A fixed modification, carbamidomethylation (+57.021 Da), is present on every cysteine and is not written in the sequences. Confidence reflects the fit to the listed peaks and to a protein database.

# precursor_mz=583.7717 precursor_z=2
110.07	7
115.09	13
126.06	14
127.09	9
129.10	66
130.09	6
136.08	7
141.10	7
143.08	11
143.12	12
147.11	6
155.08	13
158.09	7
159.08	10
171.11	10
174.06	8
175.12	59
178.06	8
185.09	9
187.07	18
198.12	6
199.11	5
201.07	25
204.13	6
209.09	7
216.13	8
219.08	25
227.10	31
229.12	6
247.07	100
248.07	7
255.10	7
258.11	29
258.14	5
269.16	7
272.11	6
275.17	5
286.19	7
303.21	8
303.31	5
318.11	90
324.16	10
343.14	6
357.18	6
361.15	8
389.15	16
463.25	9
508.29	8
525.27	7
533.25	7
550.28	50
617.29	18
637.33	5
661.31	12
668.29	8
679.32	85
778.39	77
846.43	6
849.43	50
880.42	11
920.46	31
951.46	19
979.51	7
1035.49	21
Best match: MDAAVESCKR [high]
Modified residues: only the fixed ones; Intensity explained: 67%; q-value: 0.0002; Protein match: Methylmalonate-semialdehyde/malonate-semialdehyde dehydrogenase [acylating], mitochondrial (Aldh6a1, Q9EQ20); Organism: Mus musculus; Observed mass: 1165.529 Da; Residues the ladder does not order: none
Marked peaks: 175.12: y1, 303.21: y2, 463.25: y3, 550.28: y4, 679.32: y5, 778.39: y6, 849.43: y7, 920.46: y8, 1035.49: y9, 247.07: b2, 318.11: b3, 389.15: b4, 158.09: y1-NH3, 286.19: y2-NH3, 533.25: y4-NH3, 661.31: y5-H2O, 219.08: a2, 361.15: a4, 115.09: internal AA-CO, 143.08: internal AA, 143.12: internal AV-CO, 159.08: internal DA-CO, 171.11: internal AV, 187.07: internal DA, 229.12: internal VE, 248.07: internal SC, 258.11: internal DAA, 357.18: internal DAAV

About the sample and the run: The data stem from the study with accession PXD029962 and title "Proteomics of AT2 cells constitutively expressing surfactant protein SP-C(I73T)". The analysed material came from Mus musculus. Proteomic comparison of isolated lung alveolar type 2 cells from postnatal day 21 mice. Mice carry the surfactant protein C I73T knock-in mutation, with or without AT2-specific Emc3 deletion, and are compared with controls. The aim is to see how Emc3 loss changes the proteome altered by the mutation. Sample details: strain: C57BL/6J; material: isolated lung alveolar type 2 cells; genotype: Sftpc I73T knock-in with Emc3 deletion in AT2 cells (I73T/CreERT;Emc3 flox/flox). Enzyme: trypsin. Fragmentation by HCD; spectra measured on Q Exactive HF.